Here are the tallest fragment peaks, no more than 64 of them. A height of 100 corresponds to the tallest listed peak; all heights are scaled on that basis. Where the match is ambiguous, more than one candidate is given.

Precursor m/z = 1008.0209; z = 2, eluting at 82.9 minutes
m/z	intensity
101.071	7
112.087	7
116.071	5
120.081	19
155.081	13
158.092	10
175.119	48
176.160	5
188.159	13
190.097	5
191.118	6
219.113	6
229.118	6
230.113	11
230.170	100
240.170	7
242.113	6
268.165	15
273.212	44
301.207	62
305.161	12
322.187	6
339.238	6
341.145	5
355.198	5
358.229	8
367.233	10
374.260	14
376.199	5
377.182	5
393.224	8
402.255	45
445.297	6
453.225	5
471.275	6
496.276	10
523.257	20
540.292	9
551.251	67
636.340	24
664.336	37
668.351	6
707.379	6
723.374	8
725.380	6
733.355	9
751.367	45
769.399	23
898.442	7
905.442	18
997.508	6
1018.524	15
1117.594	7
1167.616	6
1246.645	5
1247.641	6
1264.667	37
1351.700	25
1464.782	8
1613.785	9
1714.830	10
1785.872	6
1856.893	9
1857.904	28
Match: [+229.1629]-ATC[+45.9877]ISPGLVETQFAFR, probability 0.99
Chemical formula: C87[13C]4H144N21[15N]O25S2
Error: +2.7 ppm
Explained intensity: 88%
Backbone bonds with an ion: 15 of 15
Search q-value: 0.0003
From protein: Dehydrogenase/reductase SDR family member 11 (DHRS11, A0A2Z6DUF7)
Location: 193-208
Species: Oryctolagus cuniculus
Neutral mass: 2014.027 Da
Residues whose order the peaks leave open: none
Fragment ions:
imm. Q	101.071
imm. R-17	112.087
imm. F	120.081
internal-PG	155.081
y1-17	158.092
y1	175.119
internal-FA-28	191.118
internal-FA	219.113
internal-VE	229.118
internal-TQ	230.113
cleaved tag	230.170
internal-SPG	242.113
internal-PGL	268.165
a1	273.212
b1	301.207
y2-17	305.161
y2	322.187
internal-ISPG	355.198
internal-PGLV	367.233
a2	374.260
y3-17	376.199
internal-TQF	377.182
y3	393.224
b2	402.255
internal-PGLVE	496.276
a3	523.257
y4	540.292
b3	551.251
a4	636.340
b4	664.336
y5	668.351
a5	723.374
b5-18	733.355
b5	751.367
y6	769.399
y7	898.442
b7	905.442
y8	997.508
b8	1018.524
b9	1117.594
y10	1167.616
b10	1246.645
y11-17	1247.641
y11	1264.667
y12	1351.700
y13	1464.782
y14	1613.785
y15	1714.830

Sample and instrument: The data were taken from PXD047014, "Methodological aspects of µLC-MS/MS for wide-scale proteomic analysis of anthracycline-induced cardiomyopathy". The sample was obtained from Oryctolagus cuniculus. The study tests whether microflow LC-MS/MS can replace nanoflow LC-MS/MS for deep TMT-based proteomics, applied to rabbit left ventricular myocardium from severe daunorubicin-induced cardiomyopathy. Three daunorubicin-treated and three saline control rabbits were TMT-labelled, pooled, and analysed after 1D or 2D (high-pH fractionation) separation. The sample: strain: New Zealand White; material: left ventricular myocardium; tmt channels: daunorubicin-treated and saline control, 3 animals each. Digest: trypsin. Fragment spectra were generated by HCD and measured on Q Exactive.